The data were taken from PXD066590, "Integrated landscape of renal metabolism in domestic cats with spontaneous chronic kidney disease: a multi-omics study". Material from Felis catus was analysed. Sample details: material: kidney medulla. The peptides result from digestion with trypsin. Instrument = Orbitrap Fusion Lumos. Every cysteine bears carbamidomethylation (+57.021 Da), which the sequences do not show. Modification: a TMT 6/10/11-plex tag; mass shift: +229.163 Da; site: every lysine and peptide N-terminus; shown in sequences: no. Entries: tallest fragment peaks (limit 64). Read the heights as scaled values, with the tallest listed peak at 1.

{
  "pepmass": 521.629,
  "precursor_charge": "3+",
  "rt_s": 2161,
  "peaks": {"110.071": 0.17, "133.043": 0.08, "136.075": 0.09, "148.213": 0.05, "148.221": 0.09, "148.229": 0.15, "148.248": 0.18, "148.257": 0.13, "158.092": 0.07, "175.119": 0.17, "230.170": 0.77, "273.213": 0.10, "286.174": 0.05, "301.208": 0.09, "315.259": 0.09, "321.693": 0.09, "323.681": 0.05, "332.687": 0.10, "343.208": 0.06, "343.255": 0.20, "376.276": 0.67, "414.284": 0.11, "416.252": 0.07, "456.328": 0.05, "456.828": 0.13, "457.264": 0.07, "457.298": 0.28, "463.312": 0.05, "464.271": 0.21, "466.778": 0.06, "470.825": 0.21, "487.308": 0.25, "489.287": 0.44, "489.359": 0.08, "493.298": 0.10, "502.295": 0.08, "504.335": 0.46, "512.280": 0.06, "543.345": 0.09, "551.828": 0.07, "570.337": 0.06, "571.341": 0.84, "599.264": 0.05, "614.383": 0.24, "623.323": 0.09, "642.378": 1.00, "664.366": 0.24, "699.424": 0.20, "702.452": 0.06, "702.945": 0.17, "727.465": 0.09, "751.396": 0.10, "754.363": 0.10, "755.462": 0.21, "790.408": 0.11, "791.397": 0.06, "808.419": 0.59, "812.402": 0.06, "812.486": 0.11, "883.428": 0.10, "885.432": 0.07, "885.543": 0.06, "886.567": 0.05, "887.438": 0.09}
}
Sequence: LNNAIGSCQK - very strong
PTMs: only the fixed ones
Elemental formula: C60[13C]8H117N17[15N]2O20S
Calculated mass: 1561.8652 Da
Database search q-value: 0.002
Peaks accounted for:
C(cam) immonium	133.043
whole tag	230.170
a1	315.259
y3 2+	332.687
b1	343.255
y1	376.276
b2	457.298
y2-NH3	487.308
y2	504.335
a3	543.345
b3	571.341
a4	614.383
b4	642.378
y3	664.366
a5	727.465
y4	751.396
b5	755.462
y5-H2O	790.408
y5-NH3	791.397
y5	808.419
b6	812.486